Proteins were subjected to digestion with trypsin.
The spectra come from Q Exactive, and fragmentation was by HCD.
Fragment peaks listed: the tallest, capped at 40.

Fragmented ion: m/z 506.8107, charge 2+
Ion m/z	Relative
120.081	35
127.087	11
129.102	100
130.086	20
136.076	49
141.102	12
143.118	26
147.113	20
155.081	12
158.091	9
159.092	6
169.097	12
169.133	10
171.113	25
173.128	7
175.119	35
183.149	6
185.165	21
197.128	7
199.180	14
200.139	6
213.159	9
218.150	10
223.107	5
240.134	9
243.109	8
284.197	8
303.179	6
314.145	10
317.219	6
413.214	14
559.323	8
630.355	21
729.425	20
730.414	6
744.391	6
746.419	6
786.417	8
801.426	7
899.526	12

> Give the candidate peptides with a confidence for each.
IGIVANQVAK (high, 99%)

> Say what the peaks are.
y_1-H2O 129.102
a_2 143.118
b_2 171.113
y_6 630.355
y_1-NH3 130.086
y_1 147.113
y_7 729.425
internal VANQ 413.214
y_9 899.526
internal ANQ 314.145
y_2 218.150
y_5 559.323
b_3 284.197
y_3 317.219
y_2-H2O 200.139

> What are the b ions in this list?
b2 and b3.